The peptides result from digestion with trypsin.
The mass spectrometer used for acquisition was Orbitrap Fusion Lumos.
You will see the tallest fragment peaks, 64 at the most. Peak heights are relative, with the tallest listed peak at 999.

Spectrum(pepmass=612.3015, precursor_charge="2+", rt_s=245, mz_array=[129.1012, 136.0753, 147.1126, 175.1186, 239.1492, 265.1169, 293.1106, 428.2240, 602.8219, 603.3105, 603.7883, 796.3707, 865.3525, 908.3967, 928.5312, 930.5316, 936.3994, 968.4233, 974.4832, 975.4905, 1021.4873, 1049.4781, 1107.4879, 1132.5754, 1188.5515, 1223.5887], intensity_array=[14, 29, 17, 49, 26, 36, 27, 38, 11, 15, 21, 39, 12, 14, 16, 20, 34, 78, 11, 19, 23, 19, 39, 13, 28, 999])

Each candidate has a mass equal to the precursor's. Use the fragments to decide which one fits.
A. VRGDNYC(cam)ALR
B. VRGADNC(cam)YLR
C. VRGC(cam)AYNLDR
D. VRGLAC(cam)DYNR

Option: A; peptide: VRGDNYC(cam)ALR.

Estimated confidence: 99%
Explained peaks: 136.08 (imm. Y), 175.12 (y1+), 239.15 (b2-NH3+), 428.22 (b4+), 603.79 (prec-NH3++), 796.37 (y6+), 865.35 (b7+), 908.40 (a8+), 936.40 (b8+), 968.42 (y8+), 1021.49 (a9+), 1049.48 (b9+), 1107.49 (y9-NH3+), 1223.59 (prec+)